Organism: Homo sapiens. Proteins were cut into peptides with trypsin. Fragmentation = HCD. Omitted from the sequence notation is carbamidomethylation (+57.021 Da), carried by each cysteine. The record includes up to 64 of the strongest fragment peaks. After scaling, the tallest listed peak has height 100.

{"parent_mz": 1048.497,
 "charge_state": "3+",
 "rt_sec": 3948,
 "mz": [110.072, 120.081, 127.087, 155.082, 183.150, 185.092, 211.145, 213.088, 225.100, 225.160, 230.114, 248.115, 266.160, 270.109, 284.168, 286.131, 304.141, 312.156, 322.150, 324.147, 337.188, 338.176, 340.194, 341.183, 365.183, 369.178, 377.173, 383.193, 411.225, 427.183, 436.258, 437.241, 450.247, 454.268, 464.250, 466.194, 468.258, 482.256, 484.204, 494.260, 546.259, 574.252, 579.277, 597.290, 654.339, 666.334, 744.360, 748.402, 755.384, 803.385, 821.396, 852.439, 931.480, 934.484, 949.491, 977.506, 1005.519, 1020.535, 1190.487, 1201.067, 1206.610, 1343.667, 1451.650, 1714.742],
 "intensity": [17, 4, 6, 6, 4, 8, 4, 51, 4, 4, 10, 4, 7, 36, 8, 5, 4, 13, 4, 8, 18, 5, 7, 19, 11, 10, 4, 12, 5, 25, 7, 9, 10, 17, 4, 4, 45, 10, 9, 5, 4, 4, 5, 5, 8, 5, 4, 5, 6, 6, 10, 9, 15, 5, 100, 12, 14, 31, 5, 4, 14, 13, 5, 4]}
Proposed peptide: LGPDVDFSEDDPLEATVHWAPPTWPSHK [99%]
PTMs: none
Formula: C144H203N35O45
Monoisotopic mass: 3142.4672 Da
Matched intensity: 72%
Protein's organism: Homo sapiens
Annotation:
  949.491 y8
  213.088 internal PD
  468.258 y4
  270.109 internal GPD
  1020.535 y9
  427.183 internal PDVD
  110.072 imm. H
  931.480 y8-H2O
  1206.610 y10
  312.156 internal PDV
  1343.667 y11
  383.193 b4
  977.506 y17²⁺
  365.183 b4-H2O
  369.178 internal GPDV
  450.247 y4-H2O
  852.439 y7
  185.092 internal PS
  324.147 internal HW
  654.339 y5
  266.160 y2-H2O
  755.384 y6
  127.087 internal GP-CO
  155.082 internal GP
  579.277 b6-H2O
  597.290 b6
  411.225 internal PLEA
  1190.487 b11
  574.252 internal PDVDF
  464.250 b5-H2O
  304.141 internal PSH-H2O
  183.150 internal PL-CO
  211.145 internal PL
  120.081 imm. F
  744.360 b7
  225.100 internal SH
  322.150 internal PSH